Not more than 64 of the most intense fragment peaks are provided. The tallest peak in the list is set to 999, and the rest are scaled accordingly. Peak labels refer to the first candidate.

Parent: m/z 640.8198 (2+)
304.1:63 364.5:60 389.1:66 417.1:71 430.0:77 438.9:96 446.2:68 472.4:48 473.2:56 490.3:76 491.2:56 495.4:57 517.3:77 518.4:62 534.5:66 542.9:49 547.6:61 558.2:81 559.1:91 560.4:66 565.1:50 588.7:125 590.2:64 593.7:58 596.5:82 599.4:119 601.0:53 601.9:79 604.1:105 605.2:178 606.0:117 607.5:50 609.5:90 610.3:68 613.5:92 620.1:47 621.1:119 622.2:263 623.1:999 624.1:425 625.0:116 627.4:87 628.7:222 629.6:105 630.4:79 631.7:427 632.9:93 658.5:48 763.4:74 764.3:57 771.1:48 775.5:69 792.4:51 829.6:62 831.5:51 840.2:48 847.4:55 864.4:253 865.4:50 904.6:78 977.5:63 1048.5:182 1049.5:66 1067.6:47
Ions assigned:
- y4+, 446.2
- y5+ +A, 517.3
- y7+ +DM, 763.4
- y8+ +T, 864.4
- y9+ +I, 977.5
- y10+ +A, 1048.5
- b3+ +TMA, 304.1
- b4+ +I, 417.1
- y8-NH3+, 847.4
- a4+, 389.1
- a5+, 490.3
- p-H2O++, 631.7
- y8+ 13C, 865.4
- y10+ 13C, 1049.5
Best candidate: TMAITDMASALR (99%)
Molecular formula: C52H93N15O18S2 | Error: -1.1 ppm | Intensity explained: 23% | Bonds covered: 6 of 11 | Measured neutral mass: 1279.625 Da | Residues whose order the peaks leave open: T1-M2, D6-M7, S9-R12

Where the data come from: The enzyme used for digestion was trypsin. Fragmented by CID. MS2 resolution: low (0.5 m/z tolerance).